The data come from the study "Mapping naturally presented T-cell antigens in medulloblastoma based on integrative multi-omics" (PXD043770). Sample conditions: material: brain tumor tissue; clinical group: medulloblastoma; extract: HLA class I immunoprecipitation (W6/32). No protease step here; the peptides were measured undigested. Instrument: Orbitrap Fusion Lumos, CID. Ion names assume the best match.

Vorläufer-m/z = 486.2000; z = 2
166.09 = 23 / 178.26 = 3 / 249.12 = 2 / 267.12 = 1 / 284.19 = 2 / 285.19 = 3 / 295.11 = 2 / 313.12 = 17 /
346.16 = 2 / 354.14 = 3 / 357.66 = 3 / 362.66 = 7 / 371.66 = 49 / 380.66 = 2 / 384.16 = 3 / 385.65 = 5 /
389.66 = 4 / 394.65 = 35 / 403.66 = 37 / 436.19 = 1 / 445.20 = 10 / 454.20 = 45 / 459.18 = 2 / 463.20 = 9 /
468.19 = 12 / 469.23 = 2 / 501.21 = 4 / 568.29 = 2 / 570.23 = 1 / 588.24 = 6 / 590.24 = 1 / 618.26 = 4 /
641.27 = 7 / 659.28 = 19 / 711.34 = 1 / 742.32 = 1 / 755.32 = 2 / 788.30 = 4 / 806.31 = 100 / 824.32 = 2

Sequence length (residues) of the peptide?
The peptide is 8 residues long.

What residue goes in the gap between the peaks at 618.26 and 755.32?
The gap comes to 137.06. The residue that fits is histidine (H), residue mass 137.06.

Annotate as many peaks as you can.
ion	m/z
y1 +F	166.09
y2 +M[Oxidation]	313.12
y3 +A	384.16
y5 +FS	618.26
y6 +H	755.32
b3 +SEH	354.14
b4 +F	501.21
b5 +S	588.24
b6 +A	659.28
b7 +M[Oxidation]	806.31
b7^2+	403.66
y2-CH4SO	249.12
y2-H2O	295.11
b5-H2O	570.23
b6-H2O	641.27
b7-CH4SO	742.32
b7-H2O	788.30
b7-H2O^2+	394.65
precursor-CH4SO^2+	454.20

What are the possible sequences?
SEHFSAM[Oxidation]F [99%]

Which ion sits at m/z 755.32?
The peak at m/z 755.32 belongs to y6, i.e. the last 6 residues (HFSAMF), charge 1+.